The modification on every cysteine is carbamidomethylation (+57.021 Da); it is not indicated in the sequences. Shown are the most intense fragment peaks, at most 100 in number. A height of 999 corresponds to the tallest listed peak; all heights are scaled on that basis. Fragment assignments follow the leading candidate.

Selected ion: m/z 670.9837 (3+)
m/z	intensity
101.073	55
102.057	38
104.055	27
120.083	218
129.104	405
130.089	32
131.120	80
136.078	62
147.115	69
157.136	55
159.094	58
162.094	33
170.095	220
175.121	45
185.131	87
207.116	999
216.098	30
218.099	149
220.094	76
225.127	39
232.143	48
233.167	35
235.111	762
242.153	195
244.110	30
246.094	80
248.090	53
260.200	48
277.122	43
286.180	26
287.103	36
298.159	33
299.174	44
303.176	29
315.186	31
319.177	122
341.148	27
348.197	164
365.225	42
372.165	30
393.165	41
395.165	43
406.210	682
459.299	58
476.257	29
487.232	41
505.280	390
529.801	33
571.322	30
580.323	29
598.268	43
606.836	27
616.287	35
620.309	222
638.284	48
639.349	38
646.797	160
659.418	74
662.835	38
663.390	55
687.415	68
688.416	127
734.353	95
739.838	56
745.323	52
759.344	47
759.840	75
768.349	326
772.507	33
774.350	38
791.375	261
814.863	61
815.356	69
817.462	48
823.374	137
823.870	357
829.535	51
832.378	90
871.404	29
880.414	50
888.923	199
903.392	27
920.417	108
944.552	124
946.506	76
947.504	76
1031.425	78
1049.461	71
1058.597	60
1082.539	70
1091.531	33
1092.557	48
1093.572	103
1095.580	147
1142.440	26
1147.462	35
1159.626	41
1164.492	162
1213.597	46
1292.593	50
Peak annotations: 207.116 (a2), 235.111 (b2), 406.210 (y4), 505.280 (y5), 823.870 (y15-NH3^2), 768.349 (y14^2), 791.375 (y8), 620.309 (y6), 120.083 (Imm-F), 888.923 (y16^2), 242.153 (internal LQ), 348.197 (b3), 1164.492 (y11), 646.797 (y12^2), 823.374 (y15-H2O^2), 319.177 (y3), 920.417 (y9), 734.353 (y7), 832.378 (y15^2), 759.840 (y14-NH3^2), 1049.461 (y10), 159.094 (Imm-W), 739.838 (y13^2), 101.073 (Imm-Q), 745.323 (b13-NH3^2), 880.414 (y16-NH3^2), 1292.593 (y12), 232.143 (y2), 638.284 (y12-NH3^2), 759.344 (y14-H2O^2), 175.121 (y1), 299.174 (internal LQG), 102.057 (Imm-E), 774.350 (y8-NH3), 287.103 (internal GND), 1147.462 (y11-NH3), 1091.531 (b9), 315.186 (internal WK), 244.110 (internal GW), 476.257 (b4), 903.392 (y9-NH3)
Peptide call: SFLQGWKDEEGNDVSSGR
How sure: confident, 99%
Close rivals: none
Modifications: none
Chemical formula: C85H127N25O32
Theoretical neutral mass: 2009.9079 Da
Mass error: +10.6 ppm
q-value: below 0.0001
Neutral mass: 2009.929 Da
Residues the ladder does not order: S1-F2

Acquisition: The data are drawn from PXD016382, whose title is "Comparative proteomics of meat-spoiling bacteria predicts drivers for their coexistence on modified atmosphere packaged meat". Sample details: material: bacterial cells; medium: meat simulation medium; time: exponential growth phase. Enzyme: trypsin. Mass spectrometer Q Exactive HF-X, fragmentation HCD.